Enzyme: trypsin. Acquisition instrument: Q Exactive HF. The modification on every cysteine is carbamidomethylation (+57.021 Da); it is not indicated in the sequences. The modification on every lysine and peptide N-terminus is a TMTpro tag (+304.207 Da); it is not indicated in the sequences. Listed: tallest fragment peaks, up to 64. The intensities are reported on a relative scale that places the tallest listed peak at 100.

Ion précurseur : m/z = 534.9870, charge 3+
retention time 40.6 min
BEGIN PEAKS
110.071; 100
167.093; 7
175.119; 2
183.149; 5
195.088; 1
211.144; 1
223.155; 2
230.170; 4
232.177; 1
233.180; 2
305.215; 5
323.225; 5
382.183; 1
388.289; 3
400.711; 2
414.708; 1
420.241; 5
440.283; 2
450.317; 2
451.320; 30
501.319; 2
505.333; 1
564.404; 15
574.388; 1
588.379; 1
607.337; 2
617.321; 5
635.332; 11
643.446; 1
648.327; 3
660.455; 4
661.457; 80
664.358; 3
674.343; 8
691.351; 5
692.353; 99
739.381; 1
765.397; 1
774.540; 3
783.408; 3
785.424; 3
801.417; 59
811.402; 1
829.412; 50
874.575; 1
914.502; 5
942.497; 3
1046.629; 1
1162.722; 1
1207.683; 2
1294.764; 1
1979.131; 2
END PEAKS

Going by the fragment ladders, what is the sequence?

Taking the precursor at m/z 534.9870 with its charge of 3+, we get a neutral mass of 1601.939 Da.

Start at 19.018 (water plus a proton) and follow the y series from the C-terminus:
y1 451.320: +432.302 = K(+304.21)
y2 564.404: +113.084 = L/I
y3 661.457: +97.053 = P
y4 774.540: +113.083 = L/I
Beyond the last y ion, up to the whole peptide (MH+): 828.41 = a gap of unknown composition

Reading from the N-terminal end, the b series starts at a proton (1.007):
b1 420.241: +419.234 = D with the terminal +304.21
b 635.332: +215.091 = a gap that may be N + T, or Q + S (this step gives no order)
b 692.353: +57.021 = G
b 829.412: +137.059 = H
b 942.497: +113.085 = L/I
The gap from the last b ion to the whole peptide (MH+, less water) is 642.44, which corresponds to a gap of unknown composition

From these steps alone: D[215.091 Da]GHLPLK. L is written for L/I.

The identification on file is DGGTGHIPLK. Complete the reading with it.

Gap 215.091 -> GGT (215.091)
Its calculated mass is 1601.939 Da, and the precursor gives 1601.939.

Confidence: 99%
Peak labels: 110.071 is imm. H | 167.093 is int(GH-CO) | 183.149 is int(IP-CO) | 195.088 is int(GH) | 211.144 is int(IP) | 305.215 is whole tag | 420.241 is b1+ | 451.320 is y1+ | 564.404 is y2+ | 607.337 is a4+ | 617.321 is b4-H2O+ | 635.332 is b4+ | 643.446 is y3-H2O+ | 661.457 is y3+ | 664.358 is a5+ | 674.343 is b5-H2O+ | 692.353 is b5+ | 774.540 is y4+ | 801.417 is a6+ | 811.402 is b6-H2O+ | 829.412 is b6+ | 914.502 is a7+ | 942.497 is b7+